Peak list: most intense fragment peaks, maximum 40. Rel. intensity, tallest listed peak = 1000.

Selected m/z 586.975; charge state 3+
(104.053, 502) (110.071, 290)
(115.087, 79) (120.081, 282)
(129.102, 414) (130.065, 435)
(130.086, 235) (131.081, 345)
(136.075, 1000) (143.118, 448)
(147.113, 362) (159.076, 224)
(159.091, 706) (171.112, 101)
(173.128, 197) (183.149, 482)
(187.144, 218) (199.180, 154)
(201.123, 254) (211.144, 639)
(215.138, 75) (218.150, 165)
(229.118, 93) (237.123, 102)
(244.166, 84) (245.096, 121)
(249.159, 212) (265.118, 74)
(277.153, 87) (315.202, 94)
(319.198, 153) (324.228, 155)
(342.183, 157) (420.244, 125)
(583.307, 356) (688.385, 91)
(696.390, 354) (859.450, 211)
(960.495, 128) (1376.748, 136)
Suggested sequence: SAMPLIWTYLYTTAK 99%
Monoisotopic mass: 1757.9062 Da
Bonds covered: 9 of 14
Source protein: Protein-serine/threonine kinase (DASC09_027980, A0AAV5QMT5)
Position in protein: 333-347
Neutral mass: 1757.903 Da
Peaks accounted for: 104.053: imm M, 129.102: y1-18, 130.086: y1-17, 131.081: a2, 136.075: imm Y, 147.113: y1, 159.076: b2, 159.091: imm W, 183.149: int(PL-28), 201.123: y2-17, 211.144: int(PL), 218.150: y2, 237.123: int(TY-28), 249.159: int(YL-28), 265.118: int(TY), 277.153: int(YL), 319.198: y3, 324.228: int(PLI), 342.183: int(MPL), 420.244: y4, 583.307: y5, 696.390: y6, 859.450: y7, 960.495: y8

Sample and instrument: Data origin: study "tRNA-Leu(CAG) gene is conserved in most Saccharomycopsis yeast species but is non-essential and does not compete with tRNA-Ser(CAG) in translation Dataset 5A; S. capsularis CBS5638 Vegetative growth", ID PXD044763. The sample was prepared from Saccharomycopsis capsularis. Digest: trypsin. Data were collected on Q Exactive. Multiply charged fragments may be listed at their singly charged m/z, since the data were charge-deconvoluted.